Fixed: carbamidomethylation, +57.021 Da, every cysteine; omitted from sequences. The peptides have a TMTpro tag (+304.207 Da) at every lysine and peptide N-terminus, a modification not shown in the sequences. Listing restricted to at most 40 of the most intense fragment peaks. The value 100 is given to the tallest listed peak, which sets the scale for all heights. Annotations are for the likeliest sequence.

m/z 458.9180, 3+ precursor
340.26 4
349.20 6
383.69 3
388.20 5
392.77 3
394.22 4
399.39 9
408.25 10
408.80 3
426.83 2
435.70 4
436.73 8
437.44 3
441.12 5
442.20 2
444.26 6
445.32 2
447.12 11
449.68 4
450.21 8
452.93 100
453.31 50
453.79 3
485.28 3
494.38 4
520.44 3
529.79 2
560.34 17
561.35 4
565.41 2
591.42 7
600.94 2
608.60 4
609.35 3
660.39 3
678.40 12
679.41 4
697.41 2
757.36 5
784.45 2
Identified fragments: 388.20: y4 | 560.34: y6 | 697.41: y7 | 349.20: y7++ | 784.45: y8 | 392.77: y8++ | 520.44: b2 | 591.42: b3 | 678.40: b4 | 408.25: b5++ | 494.38: b7++ | 529.79: b8++ | 565.41: b9++ | 600.94: b10++ | 660.39: b4-H2O | 399.39: b5-H2O++ | 450.21: b6-NH3++ or b6-H2O++ | 452.93: p-H2O+++ | 561.35: y6 M+1
Proposed sequence: NTASHTAAAAR
P(correct): 99%
PTMs: only the fixed ones
Chemical formula: C50[13C]7H96N18[15N]2O19
Share of listed intensity explained: 60%
Measured neutral mass: 1373.732 Da

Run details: Sample species: Homo sapiens. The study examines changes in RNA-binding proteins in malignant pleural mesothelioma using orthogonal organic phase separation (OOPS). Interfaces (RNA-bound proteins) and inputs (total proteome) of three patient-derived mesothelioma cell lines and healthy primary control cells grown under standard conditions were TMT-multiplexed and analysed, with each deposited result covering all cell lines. Experimental condition: material: cultured cells; extract: OOPS interface (RNA-bound proteins); mixed conditions: mesothelioma patient-derived cell lines 7T, 8T, 13T and healthy primary control cells. Digestion was done with trypsin. For these measurements the instrument was Orbitrap Fusion Lumos and fragmentation was done by CID. Fragment tolerance: 0.5 m/z.